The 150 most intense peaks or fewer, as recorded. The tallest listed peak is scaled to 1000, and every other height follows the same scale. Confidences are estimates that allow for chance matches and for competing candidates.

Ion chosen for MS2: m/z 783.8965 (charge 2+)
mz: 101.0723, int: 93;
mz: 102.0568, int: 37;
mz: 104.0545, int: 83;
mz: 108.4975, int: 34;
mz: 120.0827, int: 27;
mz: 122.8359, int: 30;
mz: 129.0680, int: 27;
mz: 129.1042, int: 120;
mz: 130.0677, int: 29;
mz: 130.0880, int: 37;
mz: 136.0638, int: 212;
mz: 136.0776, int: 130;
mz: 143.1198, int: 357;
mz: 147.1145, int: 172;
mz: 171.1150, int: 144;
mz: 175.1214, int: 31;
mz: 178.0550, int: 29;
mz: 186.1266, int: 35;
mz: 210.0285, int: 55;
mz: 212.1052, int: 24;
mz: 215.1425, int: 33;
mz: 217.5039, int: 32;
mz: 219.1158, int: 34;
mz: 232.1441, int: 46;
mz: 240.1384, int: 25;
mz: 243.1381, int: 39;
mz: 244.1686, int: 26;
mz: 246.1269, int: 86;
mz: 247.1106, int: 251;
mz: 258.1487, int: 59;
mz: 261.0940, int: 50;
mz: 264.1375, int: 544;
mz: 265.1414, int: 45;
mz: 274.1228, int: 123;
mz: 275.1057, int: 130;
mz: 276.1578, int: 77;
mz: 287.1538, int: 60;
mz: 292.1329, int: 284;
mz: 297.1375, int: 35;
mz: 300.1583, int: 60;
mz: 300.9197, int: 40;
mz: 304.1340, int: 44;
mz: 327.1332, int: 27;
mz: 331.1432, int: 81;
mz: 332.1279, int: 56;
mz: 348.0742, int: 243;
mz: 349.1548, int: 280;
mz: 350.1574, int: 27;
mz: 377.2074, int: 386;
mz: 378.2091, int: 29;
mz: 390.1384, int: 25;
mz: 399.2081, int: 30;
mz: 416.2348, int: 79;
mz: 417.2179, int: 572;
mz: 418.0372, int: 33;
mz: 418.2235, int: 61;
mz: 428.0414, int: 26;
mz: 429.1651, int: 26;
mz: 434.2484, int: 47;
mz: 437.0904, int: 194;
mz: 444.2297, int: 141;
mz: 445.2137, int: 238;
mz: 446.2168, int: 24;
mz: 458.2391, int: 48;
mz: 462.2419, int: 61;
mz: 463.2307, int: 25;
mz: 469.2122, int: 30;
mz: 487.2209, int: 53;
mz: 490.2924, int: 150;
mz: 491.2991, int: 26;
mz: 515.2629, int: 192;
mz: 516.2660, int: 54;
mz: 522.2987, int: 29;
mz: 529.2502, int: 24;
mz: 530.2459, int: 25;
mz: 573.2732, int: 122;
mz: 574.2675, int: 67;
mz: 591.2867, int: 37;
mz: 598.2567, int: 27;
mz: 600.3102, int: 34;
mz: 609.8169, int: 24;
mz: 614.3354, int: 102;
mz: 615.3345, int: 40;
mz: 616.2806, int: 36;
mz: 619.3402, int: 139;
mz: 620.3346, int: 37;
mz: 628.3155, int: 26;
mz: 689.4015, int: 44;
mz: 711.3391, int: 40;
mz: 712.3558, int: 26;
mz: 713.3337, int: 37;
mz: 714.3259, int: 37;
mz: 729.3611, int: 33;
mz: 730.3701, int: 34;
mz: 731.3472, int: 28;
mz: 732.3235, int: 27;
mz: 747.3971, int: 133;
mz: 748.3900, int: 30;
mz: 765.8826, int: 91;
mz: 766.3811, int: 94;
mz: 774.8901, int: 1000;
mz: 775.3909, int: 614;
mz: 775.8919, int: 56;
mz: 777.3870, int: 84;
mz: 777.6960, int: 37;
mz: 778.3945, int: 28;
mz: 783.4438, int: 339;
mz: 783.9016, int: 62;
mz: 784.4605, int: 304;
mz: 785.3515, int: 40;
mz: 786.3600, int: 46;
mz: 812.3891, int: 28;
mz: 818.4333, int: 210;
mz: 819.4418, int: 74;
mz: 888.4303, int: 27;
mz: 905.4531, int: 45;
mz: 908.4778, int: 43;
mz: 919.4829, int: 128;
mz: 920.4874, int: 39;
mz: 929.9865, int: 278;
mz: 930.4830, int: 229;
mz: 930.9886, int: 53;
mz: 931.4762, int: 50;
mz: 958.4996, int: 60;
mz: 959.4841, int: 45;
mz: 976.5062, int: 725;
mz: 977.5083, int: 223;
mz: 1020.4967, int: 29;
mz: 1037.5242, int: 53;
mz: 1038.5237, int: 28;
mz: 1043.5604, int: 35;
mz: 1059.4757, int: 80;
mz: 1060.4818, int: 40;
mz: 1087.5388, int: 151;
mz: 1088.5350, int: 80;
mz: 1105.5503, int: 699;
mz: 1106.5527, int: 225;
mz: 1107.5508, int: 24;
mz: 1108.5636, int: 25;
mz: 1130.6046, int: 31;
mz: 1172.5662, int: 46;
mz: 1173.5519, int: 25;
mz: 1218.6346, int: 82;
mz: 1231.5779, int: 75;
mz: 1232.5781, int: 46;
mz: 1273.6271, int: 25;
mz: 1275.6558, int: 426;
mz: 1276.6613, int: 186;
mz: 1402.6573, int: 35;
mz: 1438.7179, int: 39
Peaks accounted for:
101.0723,a1
102.0568,E immonium
129.1042,y1-18
130.0880,y1-17
136.0776,Y immonium
143.1198,GI-28 internal
147.1145,y1
171.1150,GI internal
215.1425,IT internal
243.1381,IE internal
258.1487,y2-18
264.1375,a2
265.1414,a2+i
274.1228,b2-18
275.1057,b2-17
276.1578,y2
292.1329,b2
300.1583,GIE internal
331.1432,b3-18
332.1279,b3-17
349.1548,b3
350.1574,b3+i
377.2074,y3
378.2091,y3+i
434.2484,a4
444.2297,b4-18
445.2137,b4-17
446.2168,b4-17+i
462.2419,b4
490.2924,y4
491.2991,y4+i
573.2732,b5-18
591.2867,b5
609.8169,y11(2+)
619.3402,y5
730.3701,y6-17
731.3472,b7-18
732.3235,b7-17
747.3971,y6
774.8901,prec-18(2+)
775.3909,prec-18(2+)+i
775.8919,prec-18(2+)+2i
818.4333,y7
819.4418,y7+i
919.4829,y8
920.4874,y8+i
958.4996,y9-18
959.4841,y9-17
976.5062,y9
977.5083,y9+i
1087.5388,y10-18
1088.5350,y10-18+i
1105.5503,y10
1106.5527,y10+i
1107.5508,y10+2i
1108.5636,y10+3i
1172.5662,b11-18
1173.5519,b11-17
1218.6346,y11
1273.6271,b12-18
1275.6558,y12
1276.6613,y12+i
1402.6573,b13-18
1438.7179,y13
First choice: QYGIEGTAQEITEK
Confidence: confident, 99%
Intensity explained: 62% | Backbone bonds with an ion: 13 of 13 | Neutral mass: 1565.778 Da | Order not shown by the fragments: none

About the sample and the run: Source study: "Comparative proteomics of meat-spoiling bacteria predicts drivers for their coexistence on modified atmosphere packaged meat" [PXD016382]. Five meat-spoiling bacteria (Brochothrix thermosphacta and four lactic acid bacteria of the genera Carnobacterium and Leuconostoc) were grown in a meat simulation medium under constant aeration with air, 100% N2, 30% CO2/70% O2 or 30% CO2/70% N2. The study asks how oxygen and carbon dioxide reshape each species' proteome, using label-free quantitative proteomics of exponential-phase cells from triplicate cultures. Experimental condition: material: bacterial cells; medium: meat simulation medium; time: exponential growth phase. The proteins had been digested by trypsin. Instrument = Q Exactive HF-X; fragmentation = HCD.